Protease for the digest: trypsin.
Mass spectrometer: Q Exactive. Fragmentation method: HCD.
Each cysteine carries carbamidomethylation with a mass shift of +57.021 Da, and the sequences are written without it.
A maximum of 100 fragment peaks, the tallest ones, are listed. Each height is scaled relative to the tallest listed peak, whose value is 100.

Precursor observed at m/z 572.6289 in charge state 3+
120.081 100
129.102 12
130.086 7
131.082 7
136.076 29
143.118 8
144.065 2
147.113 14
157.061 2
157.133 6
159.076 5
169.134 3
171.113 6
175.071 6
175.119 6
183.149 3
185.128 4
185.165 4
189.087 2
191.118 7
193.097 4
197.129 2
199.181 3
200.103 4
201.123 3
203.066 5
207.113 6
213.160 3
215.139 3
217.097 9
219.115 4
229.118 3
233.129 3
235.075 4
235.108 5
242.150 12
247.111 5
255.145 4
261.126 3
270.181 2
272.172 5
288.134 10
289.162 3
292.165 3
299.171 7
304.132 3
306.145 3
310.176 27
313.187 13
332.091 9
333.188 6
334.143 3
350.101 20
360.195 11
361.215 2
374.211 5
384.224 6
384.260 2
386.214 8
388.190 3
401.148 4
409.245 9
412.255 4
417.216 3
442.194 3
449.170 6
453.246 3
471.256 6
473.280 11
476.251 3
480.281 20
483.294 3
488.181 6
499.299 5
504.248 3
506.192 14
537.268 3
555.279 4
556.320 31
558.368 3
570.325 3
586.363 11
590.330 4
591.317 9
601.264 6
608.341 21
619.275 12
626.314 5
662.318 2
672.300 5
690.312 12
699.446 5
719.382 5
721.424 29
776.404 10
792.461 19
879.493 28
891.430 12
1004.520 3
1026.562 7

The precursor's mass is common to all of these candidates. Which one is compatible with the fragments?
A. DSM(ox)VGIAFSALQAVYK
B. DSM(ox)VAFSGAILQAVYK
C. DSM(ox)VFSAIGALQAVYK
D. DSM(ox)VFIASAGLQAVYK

A - DSM(ox)VGIAFSALQAVYK. Matched b and y ions per candidate: 16 for A, 10 for B, 11 for C and 10 for D.

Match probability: 99%
Matched peaks:
  120.081 Imm-F
  129.102 y1-18
  130.086 y1-17
  131.082 int. SA-28
  136.076 Imm-Y
  143.118 int. GI-28
  147.113 y1
  157.133 int. IA-28
  159.076 int. SA
  171.113 int. GI
  175.071 a2
  185.128 int. IA
  191.118 int. AF-28
  200.103 int. QA
  203.066 b2
  207.113 int. FS-28
  217.097 int. FS-18
  219.115 int. AF
  235.075 int. SM(ox)
  235.108 int. FS
  242.150 int. LQ
  247.111 int. M(ox)V
  270.181 int. VGI
  288.134 int. AFS-18
  292.165 y2-18
  299.171 int. QAV
  304.132 int. M(ox)VG
  306.145 int. AFS
  310.176 y2
  313.187 int. ALQ
  332.091 b3-18
  334.143 int. SM(ox)V
  350.101 b3
  361.215 y6^2
  384.224 int. ALQA
  409.245 y3
  412.255 int. LQAV
  417.216 int. M(ox)VGI
  442.194 b5-64
  449.170 b4
  480.281 y4
  488.181 b5-18
  506.192 b5
  555.279 b6-64
  591.317 y5-17
  601.264 b6-18
  608.341 y5
  619.275 b6
  626.314 b7-64
  662.318 a7
  672.300 b7-18
  690.312 b7
  721.424 y6
  792.461 y7
  879.493 y8
  1026.562 y9